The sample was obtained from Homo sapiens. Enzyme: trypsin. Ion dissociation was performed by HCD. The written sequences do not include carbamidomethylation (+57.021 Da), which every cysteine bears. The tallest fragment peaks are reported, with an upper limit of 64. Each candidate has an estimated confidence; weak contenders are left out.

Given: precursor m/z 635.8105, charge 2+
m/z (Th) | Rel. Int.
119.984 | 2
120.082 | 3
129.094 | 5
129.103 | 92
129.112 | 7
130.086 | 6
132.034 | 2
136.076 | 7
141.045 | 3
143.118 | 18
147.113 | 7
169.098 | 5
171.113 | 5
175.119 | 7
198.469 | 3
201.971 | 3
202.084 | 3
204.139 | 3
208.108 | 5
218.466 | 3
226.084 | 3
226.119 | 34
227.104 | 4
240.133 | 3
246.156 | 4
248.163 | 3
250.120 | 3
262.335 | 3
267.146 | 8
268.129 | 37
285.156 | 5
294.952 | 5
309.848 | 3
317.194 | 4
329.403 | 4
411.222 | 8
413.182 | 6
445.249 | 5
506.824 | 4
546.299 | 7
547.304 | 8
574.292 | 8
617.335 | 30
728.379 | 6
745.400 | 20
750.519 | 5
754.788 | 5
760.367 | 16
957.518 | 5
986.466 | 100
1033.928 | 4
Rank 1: [Acetyl]-NKPEWYYTK, probability 0.99
PTMs: acetylation on the N-terminus | Formula: C61H83N13O17 | Calculated mass: 1269.6030 Da | Precursor mass error: +2.7 ppm | Protein: Glutathione S-transferase omega-2 (GSTO2, Q9H4Y5) | Position in protein: 58-66 | Organism: Homo sapiens | Neutral mass: 1269.606 Da | Stretches of unproven order: N1-K2, P3-E4
Peak labels:
mz,ion
986.466,y7
129.103,y1-H2O
268.129,b2-NH3
760.367,y5
267.146,b2-H2O
574.292,y4
411.222,y3
147.113,y1
136.076,imm Y
413.182,int(PEW)
130.086,y1-NH3
285.156,b2
248.163,y2